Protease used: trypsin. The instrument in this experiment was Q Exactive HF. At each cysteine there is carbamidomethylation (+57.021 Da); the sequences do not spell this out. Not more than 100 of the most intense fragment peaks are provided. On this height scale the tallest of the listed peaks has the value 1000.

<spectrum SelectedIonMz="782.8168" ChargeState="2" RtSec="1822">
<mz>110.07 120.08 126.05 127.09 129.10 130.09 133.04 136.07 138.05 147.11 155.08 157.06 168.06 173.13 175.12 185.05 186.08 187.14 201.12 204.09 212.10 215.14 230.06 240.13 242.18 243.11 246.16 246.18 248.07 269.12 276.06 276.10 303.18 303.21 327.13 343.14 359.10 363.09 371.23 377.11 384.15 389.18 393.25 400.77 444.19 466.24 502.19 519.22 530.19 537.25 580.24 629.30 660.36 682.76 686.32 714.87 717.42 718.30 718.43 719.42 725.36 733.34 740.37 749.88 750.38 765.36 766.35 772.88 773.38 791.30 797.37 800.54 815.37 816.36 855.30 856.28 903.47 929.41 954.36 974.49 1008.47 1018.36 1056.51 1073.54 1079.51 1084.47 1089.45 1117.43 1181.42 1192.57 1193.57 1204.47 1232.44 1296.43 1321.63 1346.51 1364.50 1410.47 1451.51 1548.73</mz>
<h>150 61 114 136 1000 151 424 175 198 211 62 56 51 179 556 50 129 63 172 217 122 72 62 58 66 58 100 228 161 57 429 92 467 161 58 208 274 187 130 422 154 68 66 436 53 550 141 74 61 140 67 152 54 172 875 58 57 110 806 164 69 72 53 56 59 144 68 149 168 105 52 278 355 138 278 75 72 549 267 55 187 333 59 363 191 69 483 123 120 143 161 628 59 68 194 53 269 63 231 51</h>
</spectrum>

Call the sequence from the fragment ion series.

Precursor at m/z 782.8168 and 2+, hence neutral mass 1563.619 Da.

y ladder, starting at 19.018 for water plus a proton, read from the C-terminus:
y1 175.12: +156.10 = R
y2 246.16: +71.04 = A
y3 303.18: +57.02 = G
y4 466.24: +163.06 = Y
y5 629.30: +163.06 = Y
y6 686.32: +57.02 = G
y7 815.37: +129.05 = E
y8 929.41: +114.04 = N
y9 1089.45: +160.04 = C(+57.02)
y10 1204.47: +115.02 = D
y11 1364.50: +160.03 = C(+57.02)
y12 1451.51: +87.01 = S
Between the last y ion and the whole peptide (MH+): 113.12 = L/I

Peptide matched to the spectrum: ISCDCNEGYYGAR, computed mass 1563.608 Da. Note that the steps do not separate L from I.

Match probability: 0.90
Labelled peaks: y6 (686.32); y10 (1204.47); y1 (175.12); y4 (466.24); y8 (929.41); y9 (1089.45); y3 (303.18); immonium C(cam) (133.04); y7 (815.37); y11 (1364.50); y12 (1451.51); b3-H2O (343.14); a2 (173.13); immonium Y (136.07); b2 (201.12); y11++ (682.76); y5 (629.30); y2 (246.16)